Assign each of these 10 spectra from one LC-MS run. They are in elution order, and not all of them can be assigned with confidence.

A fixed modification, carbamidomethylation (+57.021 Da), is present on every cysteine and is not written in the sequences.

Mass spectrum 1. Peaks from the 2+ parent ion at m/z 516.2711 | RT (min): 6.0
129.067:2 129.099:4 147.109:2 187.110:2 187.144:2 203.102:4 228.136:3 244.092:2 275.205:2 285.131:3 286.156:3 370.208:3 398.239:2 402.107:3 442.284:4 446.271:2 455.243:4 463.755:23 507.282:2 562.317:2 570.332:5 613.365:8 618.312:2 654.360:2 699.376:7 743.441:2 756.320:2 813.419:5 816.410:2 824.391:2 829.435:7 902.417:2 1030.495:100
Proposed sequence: not identified
Observed mass: 1030.528 Da

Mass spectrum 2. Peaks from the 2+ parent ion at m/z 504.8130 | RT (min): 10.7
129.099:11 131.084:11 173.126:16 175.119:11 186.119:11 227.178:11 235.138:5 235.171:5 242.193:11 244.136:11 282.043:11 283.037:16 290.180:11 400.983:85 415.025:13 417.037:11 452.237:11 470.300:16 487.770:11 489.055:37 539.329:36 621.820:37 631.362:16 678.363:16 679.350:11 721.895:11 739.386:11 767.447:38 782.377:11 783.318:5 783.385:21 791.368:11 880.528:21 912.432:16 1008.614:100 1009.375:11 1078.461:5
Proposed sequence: KIIDPVAPR - 0.85 or another sequence or form - 0.15
Elemental formula: C46H81N13O12
Calculated monoisotopic mass: 1007.6128 Da
Observed mass: 1007.611 Da
Assignments: 175.119 is y1+ | 470.300 is b4+ | 539.329 is y5+ | 767.447 is y7+ | 880.528 is y8+

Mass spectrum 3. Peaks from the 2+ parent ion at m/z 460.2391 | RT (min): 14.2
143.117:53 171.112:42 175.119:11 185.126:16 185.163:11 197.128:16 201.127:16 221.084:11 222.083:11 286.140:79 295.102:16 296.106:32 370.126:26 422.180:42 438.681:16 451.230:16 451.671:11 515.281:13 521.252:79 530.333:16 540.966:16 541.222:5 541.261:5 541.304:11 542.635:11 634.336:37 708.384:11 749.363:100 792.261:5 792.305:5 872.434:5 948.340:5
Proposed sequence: GLDIVCSR - 0.80 or another sequence or form - 0.20
Observed mass: 918.464 Da
Assignments: 143.117 is a2+ | 171.112 is b2+ | 175.119 is y1+ | 286.140 is b3+ | 422.180 is y3+ | 451.230 is precursor-H2O++ | 521.252 is y4+ | 634.336 is y5+ | 749.363 is y6+

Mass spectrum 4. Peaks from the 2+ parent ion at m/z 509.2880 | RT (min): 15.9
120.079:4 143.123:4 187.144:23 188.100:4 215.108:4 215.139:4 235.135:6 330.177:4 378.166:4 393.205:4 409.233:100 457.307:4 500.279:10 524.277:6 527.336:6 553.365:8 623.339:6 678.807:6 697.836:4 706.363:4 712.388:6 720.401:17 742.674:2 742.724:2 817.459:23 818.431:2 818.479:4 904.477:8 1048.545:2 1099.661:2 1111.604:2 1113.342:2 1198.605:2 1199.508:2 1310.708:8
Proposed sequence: ISPPVVSYR - 0.85 or another sequence or form - 0.15
Elemental formula: C47H76N12O13
Calculated monoisotopic mass: 1016.5655 Da
Observed mass: 1016.561 Da
Assignments: 409.233 is y7++ | 500.279 is precursor-H2O++ | 524.277 is y4+ | 623.339 is y5+ | 720.401 is y6+ | 817.459 is y7+ | 904.477 is y8+

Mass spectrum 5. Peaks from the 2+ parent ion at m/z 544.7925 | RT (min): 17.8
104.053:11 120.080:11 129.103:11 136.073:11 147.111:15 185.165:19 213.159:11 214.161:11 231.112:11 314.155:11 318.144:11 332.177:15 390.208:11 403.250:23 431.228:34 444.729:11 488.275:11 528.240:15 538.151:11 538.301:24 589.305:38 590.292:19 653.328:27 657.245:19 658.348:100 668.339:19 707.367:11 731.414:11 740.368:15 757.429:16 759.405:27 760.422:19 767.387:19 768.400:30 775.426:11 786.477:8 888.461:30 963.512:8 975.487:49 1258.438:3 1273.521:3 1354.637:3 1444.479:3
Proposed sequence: ISMVLPSGER - 0.75 or another sequence or form - 0.25
Observed mass: 1087.570 Da
Assignments: 104.053 is imm M | 314.155 is b3-H2O+ | 318.144 is int. SMV | 431.228 is b4+ | 444.729 is y8++ | 528.240 is y5-NH3+ | 658.348 is y6+ | 757.429 is y7+ | 888.461 is y8+ | 975.487 is y9+

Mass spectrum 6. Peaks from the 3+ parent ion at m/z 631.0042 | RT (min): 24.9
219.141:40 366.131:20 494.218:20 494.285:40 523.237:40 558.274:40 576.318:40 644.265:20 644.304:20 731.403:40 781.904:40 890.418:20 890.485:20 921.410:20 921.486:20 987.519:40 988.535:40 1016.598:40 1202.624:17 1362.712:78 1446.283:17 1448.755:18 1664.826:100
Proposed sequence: LSQTVDIFPPFEQNKK - 0.90
Elemental formula: C87H135N21O26
Calculated monoisotopic mass: 1889.9887 Da
Observed mass: 1889.991 Da
Assignments: 731.403 is y12++ | 781.904 is y13++ | 890.485 is y7+ | 987.519 is y8+ | 1362.712 is y11+

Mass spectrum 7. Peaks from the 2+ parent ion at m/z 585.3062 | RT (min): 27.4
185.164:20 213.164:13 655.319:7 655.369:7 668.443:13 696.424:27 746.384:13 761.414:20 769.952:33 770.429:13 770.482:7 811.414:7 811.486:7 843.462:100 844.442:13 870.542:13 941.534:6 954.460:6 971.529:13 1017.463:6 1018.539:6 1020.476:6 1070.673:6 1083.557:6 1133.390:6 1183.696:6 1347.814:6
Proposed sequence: no peptide assigned
Observed mass: 1168.598 Da

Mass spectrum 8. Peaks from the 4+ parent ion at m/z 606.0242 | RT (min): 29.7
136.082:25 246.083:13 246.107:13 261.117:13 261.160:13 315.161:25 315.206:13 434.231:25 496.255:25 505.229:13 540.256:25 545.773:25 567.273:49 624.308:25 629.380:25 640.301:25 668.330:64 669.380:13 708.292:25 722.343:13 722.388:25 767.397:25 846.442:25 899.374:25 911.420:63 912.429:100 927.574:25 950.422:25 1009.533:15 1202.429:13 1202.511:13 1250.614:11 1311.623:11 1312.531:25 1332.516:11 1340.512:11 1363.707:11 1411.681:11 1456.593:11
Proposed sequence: unidentified
Observed mass: 2420.068 Da

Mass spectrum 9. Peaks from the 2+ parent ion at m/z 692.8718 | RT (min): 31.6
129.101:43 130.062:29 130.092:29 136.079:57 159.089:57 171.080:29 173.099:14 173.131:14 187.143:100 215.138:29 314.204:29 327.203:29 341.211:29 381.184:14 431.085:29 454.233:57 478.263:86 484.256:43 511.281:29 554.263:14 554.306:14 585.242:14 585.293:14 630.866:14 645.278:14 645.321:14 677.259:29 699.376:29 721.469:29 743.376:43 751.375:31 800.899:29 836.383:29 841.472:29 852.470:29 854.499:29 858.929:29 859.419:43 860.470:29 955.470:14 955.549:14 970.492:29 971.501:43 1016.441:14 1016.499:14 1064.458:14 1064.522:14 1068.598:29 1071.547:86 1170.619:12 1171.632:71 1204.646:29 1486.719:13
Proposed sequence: TIVTNLFAAYSGK - 0.60 or another sequence or form - 0.40
Observed mass: 1383.729 Da
Assignments: 129.101 is y1-H2O+ | 187.143 is a2+ | 215.138 is b2+ | 314.204 is b3+ | 454.233 is y4+ | 511.281 is b5-H2O+ | 743.376 is y7+ | 970.492 is y9+ | 1071.547 is y10+ | 1170.619 is y11+

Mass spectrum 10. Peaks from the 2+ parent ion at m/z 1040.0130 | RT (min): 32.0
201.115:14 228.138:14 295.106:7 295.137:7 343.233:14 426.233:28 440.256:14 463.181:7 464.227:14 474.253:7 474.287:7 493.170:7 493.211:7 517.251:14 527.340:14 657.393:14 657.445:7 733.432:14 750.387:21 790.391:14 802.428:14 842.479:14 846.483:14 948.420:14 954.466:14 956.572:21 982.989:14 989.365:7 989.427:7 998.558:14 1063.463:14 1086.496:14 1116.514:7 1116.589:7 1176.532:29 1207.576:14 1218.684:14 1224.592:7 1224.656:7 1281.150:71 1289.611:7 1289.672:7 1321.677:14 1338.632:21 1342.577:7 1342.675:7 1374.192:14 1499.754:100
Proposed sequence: INYFEMYSKLKTEEQR - 0.40 or another sequence or form - 0.60
Observed mass: 2078.011 Da
Assignments: 228.138 is b2+ | 790.391 is y6+ | 1176.532 is b9+ | 1289.611 is b10+

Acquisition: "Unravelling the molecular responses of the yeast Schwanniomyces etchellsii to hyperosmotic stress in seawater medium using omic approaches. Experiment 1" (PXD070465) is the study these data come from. Schwanniomyces etchellsii was grown in freshwater-based (YPD) or seawater-based (SW-YPD) medium and sampled at different growth stages. Proteomes were compared to find molecular features behind its halotolerance. Conditions of this sample: organism: Schwanniomyces etchellsii; strain: CECT 11406; material: yeast cells. Digestion: trypsin. Source instrument: TripleTOF 6600+.